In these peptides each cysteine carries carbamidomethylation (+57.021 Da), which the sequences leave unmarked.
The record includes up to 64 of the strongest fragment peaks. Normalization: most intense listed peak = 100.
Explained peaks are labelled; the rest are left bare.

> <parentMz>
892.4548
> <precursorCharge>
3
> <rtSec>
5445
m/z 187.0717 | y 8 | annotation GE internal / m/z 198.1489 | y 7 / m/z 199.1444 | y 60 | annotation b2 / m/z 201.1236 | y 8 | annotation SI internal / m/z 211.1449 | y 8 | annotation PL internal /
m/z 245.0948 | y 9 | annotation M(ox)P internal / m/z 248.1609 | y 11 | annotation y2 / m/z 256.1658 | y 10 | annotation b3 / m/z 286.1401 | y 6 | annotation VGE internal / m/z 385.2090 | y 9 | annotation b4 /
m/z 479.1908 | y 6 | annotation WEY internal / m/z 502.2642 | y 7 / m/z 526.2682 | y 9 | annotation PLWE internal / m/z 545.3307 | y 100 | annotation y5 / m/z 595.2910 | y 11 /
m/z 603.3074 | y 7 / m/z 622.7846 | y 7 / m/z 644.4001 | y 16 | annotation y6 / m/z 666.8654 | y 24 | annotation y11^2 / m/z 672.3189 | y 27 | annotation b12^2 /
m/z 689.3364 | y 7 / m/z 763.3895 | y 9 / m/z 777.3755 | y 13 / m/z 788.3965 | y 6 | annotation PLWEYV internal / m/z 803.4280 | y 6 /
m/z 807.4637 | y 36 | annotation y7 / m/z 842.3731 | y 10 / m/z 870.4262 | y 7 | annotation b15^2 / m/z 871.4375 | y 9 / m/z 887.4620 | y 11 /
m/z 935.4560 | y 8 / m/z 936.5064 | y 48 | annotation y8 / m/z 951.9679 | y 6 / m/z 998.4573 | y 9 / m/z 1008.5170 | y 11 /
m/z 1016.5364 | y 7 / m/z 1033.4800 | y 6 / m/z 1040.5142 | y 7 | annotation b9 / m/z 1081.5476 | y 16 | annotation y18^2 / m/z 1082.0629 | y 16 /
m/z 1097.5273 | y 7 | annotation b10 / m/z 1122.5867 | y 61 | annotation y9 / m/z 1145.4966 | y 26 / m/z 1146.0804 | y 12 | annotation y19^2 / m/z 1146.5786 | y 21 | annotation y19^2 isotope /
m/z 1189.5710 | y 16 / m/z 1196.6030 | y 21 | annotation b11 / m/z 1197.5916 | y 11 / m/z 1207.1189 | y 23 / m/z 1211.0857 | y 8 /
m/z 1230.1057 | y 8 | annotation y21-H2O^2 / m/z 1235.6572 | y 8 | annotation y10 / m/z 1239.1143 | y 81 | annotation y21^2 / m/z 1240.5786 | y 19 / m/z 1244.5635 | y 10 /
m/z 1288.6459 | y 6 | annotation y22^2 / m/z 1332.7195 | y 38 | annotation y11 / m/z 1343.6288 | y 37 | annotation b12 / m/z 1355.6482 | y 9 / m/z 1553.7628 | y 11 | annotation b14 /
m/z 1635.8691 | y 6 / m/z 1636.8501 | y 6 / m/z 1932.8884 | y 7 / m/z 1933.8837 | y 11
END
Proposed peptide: VVGEEFIEHGVM(ox)PLWEYVPSITK
Certainty: almost certain
Chemical formula: C125H187N27O36S
Theoretical neutral mass: 2674.3353 Da
Mass error: +2.7 ppm
Explained intensity: 70%
Cleavages seen: 16 of 22
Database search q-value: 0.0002
Residues whose order the peaks leave open: F6-H9, P19-I21, T22-K23

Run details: Organisms in this study: Caenorhabditis briggsae and Pristionchus pacificus. Recorded for this sample: material: whole animals (gravid adults); genotype: wild type; treatment: IgG control (rabbit IgG); time: adult; extract: immunoprecipitation. The sample was digested using trypsin. Acquisition details: instrument Q Exactive Plus, fragmentation HCD.